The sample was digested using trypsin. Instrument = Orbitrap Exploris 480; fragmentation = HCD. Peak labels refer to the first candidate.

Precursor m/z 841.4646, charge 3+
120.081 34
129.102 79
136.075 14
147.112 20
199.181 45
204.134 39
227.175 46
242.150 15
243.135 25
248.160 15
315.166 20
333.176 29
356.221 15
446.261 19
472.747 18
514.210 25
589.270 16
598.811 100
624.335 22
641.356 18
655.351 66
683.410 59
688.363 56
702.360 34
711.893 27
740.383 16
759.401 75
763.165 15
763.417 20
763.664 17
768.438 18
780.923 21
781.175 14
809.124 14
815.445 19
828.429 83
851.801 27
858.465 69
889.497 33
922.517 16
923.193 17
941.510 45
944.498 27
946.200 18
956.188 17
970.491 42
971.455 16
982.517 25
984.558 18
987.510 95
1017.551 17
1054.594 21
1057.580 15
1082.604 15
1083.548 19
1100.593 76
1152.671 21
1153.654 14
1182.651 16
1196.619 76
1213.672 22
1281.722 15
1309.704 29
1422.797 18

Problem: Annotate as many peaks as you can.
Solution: 147.112 (y1), 204.134 (y2), 333.176 (y3), 446.261 (y4), 688.363 (y6), 759.401 (y7), 858.465 (y8), 987.510 (y9), 1100.593 (y10), 1213.672 (y11), 227.175 (b2), 356.221 (b3), 683.410 (b7), 982.517 (b10), 1196.619 (b12), 598.811 (b12 2+), 1309.704 (b13), 655.351 (b13 2+), 1422.797 (b14), 711.893 (b14 2+), 768.438 (b15 2+), 129.102 (y1-H2O), 315.166 (y3-H2O), 970.491 (y9-NH3), 199.181 (a2), 242.150 (int(QI)), 243.135 (int(LE))

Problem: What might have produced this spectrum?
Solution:
1) ILEGKAAPSDVDLLIEVANQIEGK, probability 0.99

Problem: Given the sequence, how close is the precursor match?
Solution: Compared with the calculated m/z (841.4619), the error amounts to +3.2 ppm.